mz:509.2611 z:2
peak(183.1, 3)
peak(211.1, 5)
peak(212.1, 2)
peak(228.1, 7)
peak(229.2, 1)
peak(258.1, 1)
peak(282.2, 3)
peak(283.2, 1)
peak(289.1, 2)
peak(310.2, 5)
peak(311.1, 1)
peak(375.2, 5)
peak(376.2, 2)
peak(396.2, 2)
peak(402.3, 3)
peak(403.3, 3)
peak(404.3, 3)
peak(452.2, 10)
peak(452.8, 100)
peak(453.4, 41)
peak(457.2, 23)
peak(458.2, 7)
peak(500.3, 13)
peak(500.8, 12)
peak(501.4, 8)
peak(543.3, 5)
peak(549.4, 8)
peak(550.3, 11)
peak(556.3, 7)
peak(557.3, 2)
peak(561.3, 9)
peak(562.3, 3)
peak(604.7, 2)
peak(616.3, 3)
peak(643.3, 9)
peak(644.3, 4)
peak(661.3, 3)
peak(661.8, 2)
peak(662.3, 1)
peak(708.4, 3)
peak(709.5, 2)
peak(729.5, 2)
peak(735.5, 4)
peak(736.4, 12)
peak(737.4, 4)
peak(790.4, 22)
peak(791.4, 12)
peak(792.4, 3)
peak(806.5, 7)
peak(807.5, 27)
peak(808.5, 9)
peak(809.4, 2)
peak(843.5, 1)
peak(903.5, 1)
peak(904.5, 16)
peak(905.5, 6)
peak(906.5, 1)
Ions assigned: 211.1 [b_2-NH3], 228.1 [b_2], 310.2 [y_3], 375.2 [b_3], 376.2 [b_3 iso1], 452.8 [y_8^2], 457.2 [y_4], 458.2 [y_4 iso1], 500.3 [p-H2O^2], 543.3 [b_5-H2O], 556.3 [y_5], 557.3 [y_5 iso1], 561.3 [b_5], 562.3 [b_5 iso1], 643.3 [y_6], 644.3 [y_6 iso1], 708.4 [b_6], 709.5 [b_6 iso1], 790.4 [y_7], 791.4 [y_7 iso1], 904.5 [y_8], 905.5 [y_8 iso1]
Candidate: INFSVFPGH
Confidence: almost certain
PTMs: none | Molecular formula: C49H68N12O12 | Mass error: -0.3 ppm | Bonds covered: 6 of 8 | Precursor neutral mass: 1016.508 Da

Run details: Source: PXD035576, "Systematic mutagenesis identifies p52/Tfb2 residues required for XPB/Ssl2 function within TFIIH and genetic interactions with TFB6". In terms of species, the sample is from Saccharomyces cerevisiae. Conditions of this sample: material: Rad3-protein A immunoprecipitate (TFIIH) from whole-cell extract; medium: CSM minus leucine; extract: IgG pull-down, TEV elution, trypsin digest. Protease for the digest: trypsin. Spectra from Orbitrap Eclipse. Expect fragment mass errors of up to 0.5 m/z.